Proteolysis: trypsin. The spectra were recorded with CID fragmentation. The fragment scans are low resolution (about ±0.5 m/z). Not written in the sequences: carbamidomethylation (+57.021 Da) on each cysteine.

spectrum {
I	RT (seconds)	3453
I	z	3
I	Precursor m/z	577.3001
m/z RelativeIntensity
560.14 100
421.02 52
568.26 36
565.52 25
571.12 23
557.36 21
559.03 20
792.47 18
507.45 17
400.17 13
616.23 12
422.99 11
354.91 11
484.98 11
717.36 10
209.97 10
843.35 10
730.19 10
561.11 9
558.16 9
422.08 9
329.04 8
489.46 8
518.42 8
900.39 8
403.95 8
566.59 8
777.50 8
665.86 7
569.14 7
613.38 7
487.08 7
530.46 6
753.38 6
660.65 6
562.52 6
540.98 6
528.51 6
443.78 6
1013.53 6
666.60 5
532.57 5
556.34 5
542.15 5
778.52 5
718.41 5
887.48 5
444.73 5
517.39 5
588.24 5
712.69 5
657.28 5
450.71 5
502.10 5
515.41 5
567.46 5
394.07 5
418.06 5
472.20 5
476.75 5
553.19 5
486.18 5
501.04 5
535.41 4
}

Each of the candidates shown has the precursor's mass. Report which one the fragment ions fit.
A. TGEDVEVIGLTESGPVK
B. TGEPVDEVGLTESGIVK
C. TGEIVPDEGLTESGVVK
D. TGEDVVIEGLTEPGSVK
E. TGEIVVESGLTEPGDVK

TGEDVEVIGLTESGPVK, choice A. Ion matches (b and y): 12 for A, 2 for B, 4 for C, 10 for D and 6 for E.

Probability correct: 99%
Fragment annotation: {"y4": 400.17, "b9++": 450.71, "b5": 502.10, "b10++": 507.45, "y6": 616.23, "b13++": 665.86, "y7": 717.36, "y7 M+1": 718.41, "b7": 730.19, "b16++": 792.47, "b8": 843.35, "y9": 887.48, "b9": 900.39, "b10": 1013.53}